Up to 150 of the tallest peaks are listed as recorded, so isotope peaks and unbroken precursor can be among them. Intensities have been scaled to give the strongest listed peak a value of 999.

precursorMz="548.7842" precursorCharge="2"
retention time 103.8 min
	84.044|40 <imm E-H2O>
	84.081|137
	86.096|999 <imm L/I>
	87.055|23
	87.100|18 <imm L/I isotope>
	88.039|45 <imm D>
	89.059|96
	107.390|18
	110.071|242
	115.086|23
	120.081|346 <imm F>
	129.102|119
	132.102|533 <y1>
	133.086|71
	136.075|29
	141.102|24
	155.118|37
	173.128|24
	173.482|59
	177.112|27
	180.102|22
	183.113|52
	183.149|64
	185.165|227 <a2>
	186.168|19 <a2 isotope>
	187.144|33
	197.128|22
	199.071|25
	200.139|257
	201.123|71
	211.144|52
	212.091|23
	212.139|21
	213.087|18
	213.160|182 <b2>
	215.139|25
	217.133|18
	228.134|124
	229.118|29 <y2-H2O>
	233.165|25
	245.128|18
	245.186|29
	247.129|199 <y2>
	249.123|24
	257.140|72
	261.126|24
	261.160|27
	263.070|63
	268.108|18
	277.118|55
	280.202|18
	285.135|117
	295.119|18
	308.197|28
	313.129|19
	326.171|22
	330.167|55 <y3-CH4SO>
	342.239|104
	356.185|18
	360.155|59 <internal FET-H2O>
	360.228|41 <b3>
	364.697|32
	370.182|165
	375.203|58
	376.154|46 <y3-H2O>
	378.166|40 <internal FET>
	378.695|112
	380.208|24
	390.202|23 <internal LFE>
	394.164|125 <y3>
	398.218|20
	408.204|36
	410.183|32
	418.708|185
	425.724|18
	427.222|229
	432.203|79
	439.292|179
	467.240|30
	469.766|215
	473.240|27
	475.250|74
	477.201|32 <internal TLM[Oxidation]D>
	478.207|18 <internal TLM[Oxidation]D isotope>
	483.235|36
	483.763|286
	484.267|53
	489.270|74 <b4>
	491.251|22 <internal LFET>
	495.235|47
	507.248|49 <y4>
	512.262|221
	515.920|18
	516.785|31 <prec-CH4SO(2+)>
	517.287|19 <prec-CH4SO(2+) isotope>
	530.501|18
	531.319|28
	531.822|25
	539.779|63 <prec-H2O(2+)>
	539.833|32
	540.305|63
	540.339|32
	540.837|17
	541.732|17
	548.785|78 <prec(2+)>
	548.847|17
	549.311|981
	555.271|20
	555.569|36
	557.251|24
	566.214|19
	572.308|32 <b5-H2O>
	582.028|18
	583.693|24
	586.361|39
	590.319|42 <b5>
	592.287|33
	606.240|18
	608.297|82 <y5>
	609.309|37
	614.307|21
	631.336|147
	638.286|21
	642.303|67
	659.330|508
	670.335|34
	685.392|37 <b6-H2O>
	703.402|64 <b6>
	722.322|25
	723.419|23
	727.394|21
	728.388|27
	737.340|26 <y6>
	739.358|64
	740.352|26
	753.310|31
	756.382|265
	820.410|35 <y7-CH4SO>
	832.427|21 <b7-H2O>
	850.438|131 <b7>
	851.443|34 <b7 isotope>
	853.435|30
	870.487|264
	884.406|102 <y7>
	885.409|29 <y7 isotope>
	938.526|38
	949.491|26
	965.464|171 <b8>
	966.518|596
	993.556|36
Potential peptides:
1) VLFETLM[Oxidation]DL (high)
Theoretical neutral mass: 1095.5522 Da
Bonds covered: 7 of 8
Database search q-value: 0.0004
Probably mixed in: NLFHFPPLI, charge 2, m/z 549.31; its peaks: 228.134 = b2, 245.186 = y2, 342.239 = y3, 375.203 = b3, 439.292 = y4, 512.262 = b4, 586.361 = y5, 659.330 = b5, 723.419 = y6, 756.382 = b6, 853.435 = b7, 870.487 = y7, 966.518 = b8

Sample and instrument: Organism of origin: Homo sapiens. Sample conditions: run type: fraction series; strain: SK-N-MC expressing HLA-A*02:01; material: cells; health: Ewing sarcoma; treatment: interferon gamma; dose: 100 IU/mL; time: 24 h; extract: HLA class I peptides (bb7.2 immunoprecipitation); fraction: 10. The peptides under study were measured in the absence of a protease digestion step. Peptides were fragmented with HCD and the spectra were recorded on Orbitrap Fusion.